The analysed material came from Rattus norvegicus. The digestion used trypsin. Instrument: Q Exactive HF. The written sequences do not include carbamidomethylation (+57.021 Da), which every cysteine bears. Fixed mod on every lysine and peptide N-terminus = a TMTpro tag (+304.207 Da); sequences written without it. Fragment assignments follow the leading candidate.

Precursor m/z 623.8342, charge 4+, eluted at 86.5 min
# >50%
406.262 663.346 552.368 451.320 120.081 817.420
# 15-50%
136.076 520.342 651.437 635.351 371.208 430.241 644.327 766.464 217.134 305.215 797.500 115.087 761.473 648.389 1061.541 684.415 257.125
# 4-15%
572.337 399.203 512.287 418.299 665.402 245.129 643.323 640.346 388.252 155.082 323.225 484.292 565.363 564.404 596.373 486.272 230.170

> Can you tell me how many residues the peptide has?
Its length is 16 residues.

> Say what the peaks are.
451.320: y1 +K, 552.368: y2 +T, 651.437: y3 +V, 766.464: y4 +D, 406.262: b1 +T, 663.346: b3 +PC, 817.420: b5 +PG, 1061.541: b7 +PF, 635.351: a3, 155.082: PG internal, 217.134: PF-CO internal, 245.129: PF internal, 399.203: PGPF internal, 486.272: PFLQ internal, 512.287: PGPFL internal, 640.346: PGPFLQ internal, 120.081: F immonium, 136.076: Y immonium, 305.215: whole tag

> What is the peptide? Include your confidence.
TPCPGPFLQYNFDVTK
Reliability: almost certain

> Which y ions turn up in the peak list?
y1, y2, y3 and y4.